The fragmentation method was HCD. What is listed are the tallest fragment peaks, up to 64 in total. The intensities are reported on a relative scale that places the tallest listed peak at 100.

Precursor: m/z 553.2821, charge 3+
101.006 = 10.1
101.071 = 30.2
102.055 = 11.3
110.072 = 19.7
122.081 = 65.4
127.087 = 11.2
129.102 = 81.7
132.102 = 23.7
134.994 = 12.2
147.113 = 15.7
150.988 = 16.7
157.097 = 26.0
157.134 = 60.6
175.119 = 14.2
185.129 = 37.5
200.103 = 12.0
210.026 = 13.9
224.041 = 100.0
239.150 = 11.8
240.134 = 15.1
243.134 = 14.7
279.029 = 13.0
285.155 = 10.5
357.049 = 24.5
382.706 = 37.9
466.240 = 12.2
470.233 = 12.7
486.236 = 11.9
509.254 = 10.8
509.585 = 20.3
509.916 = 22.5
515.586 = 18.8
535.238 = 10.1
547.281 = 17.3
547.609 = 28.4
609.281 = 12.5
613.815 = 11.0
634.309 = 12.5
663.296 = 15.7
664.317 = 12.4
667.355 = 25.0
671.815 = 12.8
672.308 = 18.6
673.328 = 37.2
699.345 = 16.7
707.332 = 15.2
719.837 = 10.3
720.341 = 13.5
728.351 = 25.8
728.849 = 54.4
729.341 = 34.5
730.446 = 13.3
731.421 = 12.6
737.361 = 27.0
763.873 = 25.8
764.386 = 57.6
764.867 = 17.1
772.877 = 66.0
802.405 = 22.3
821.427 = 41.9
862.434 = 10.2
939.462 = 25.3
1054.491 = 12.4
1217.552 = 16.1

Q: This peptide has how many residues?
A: 13 amino acid residues.

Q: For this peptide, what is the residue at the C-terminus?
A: L/I = leucine or isoleucine.

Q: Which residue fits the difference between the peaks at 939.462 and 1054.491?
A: With a residue mass of 115.027, aspartate (D) matches the gap of 115.029.

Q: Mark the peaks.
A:
y(1)	132.102
y(6)	802.405
y(7)	939.462
y(7)²⁺	470.233
y(8)	1054.491
y(9)	1217.552
y(9)²⁺	609.281
y(10)²⁺	673.328
y(11)²⁺	737.361
y(12)²⁺	772.877
y(12)³⁺	515.586
b(2)	185.129
b(11)²⁺	699.345
b(12)²⁺	763.873
y(2)-H2O	243.134
y(10)-H2O²⁺	664.317
y(11)-H2O²⁺	728.351
y(11)-NH3²⁺	728.849
a(2)	157.134
prec-H2O³⁺	547.281
prec-NH3³⁺	547.609
imm Q	101.071
imm E	102.055
imm H	110.072

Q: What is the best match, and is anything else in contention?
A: LAQKYDHQREQEL (0.99)